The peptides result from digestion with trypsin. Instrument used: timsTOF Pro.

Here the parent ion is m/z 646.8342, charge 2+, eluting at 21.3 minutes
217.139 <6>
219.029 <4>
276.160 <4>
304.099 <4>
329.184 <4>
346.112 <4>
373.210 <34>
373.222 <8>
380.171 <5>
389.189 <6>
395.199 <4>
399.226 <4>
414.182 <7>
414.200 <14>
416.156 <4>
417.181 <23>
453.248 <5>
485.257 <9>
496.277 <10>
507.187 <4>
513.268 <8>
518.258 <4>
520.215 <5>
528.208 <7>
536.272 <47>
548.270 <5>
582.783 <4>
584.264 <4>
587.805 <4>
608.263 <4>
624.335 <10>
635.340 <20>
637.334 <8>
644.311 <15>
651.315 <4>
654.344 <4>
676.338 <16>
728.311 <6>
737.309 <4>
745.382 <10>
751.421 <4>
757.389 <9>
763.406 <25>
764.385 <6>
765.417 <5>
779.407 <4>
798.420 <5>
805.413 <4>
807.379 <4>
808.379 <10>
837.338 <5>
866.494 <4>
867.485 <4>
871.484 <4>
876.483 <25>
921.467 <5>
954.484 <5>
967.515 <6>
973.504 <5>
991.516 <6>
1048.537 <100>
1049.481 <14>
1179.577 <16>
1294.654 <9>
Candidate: LMGDIQVYPEK (confidence 99%)
Modifications: none | Molecular formula: C58H93N13O18S | Precursor mass error: +4.3 ppm | Bonds covered: 9 of 10 | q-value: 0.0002 | From protein: Elongation factor 2, putative (PBANKA_1314800, A0A509AQB1) | Residues: 190-200 | Protein's organism: Plasmodium berghei | Precursor neutral mass: 1291.654 Da | Order taken from the database: E10-K11
Fragment annotation: 1048.54: y(9) | 536.27: y(4) | 373.21: y(3) | 763.41: y(6) | 876.48: y(7) | 417.18: b(4) | 635.34: y(5) | 1179.58: y(10) | 414.20: int. GDIQ | 745.38: y(6)-H2O | 757.39: b(7) | 991.52: y(8) | 217.14: a(2) | 389.19: a(4) | 973.50: y(8)-H2O | 276.16: y(2) | 304.10: int. MGD | 518.26: y(4)-H2O